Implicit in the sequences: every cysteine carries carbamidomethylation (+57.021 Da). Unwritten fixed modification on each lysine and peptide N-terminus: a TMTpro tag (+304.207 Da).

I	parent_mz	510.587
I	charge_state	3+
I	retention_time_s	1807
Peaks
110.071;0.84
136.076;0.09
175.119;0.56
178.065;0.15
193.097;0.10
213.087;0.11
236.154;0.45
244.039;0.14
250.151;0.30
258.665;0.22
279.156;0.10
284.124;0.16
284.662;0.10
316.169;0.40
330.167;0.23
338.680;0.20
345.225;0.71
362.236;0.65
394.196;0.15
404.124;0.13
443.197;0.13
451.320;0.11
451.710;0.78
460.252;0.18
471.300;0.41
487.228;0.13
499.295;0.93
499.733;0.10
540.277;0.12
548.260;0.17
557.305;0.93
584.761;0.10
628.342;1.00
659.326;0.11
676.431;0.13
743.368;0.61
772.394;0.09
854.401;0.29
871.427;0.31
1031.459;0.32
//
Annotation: 175.12 y1 | 345.23 y3 | 460.25 y4 | 557.31 y5 | 279.16 y5++ | 628.34 y6 | 743.37 y7 | 871.43 y8 | 1031.46 y9 | 584.76 y10++ | 362.24 b1 | 499.30 b2 | 250.15 b2++ | 659.33 b3 | 330.17 b3++ | 394.20 b4++ | 451.71 b5++ | 487.23 b6++ | 540.28 y5-NH3 | 854.40 y8-NH3 | 443.20 b5-NH3++ | 471.30 a2 | 213.09 internal PD | 284.12 internal DAP | 404.12 internal CQD | 110.07 imm. H
Best hit: GHCQDAPDAVR
Estimated probability: 0.99
Modified residues: only the fixed ones | Molecular formula: C56[13C]7H101N19[15N]2O21S | Share of listed intensity explained: 81% | Backbone bonds with an ion: 9 of 10 | Neutral mass: 1528.739 Da | Stretches of unproven order: A9-V10

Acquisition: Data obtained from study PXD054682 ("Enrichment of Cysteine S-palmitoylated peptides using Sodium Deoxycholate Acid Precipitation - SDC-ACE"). The study's record names Acyrthosiphon pisum and Mus musculus. Conditions of this sample: material: tissue membrane protein fraction (pooled TMT mix of six tissues); tmt channels: kidney, heart, brain, liver, brown adipose tissue, white adipose tissue (2 replicates each), tissue mixture; extract: SDC-ACE enriched de-palmitoylated peptides; method: TMTpro labelling, high pH RP fractionation, Orbitrap Exploris 480, HCD; fraction: high pH fraction 05. The proteins had been digested by trypsin. For these spectra the fragmentation method was HCD.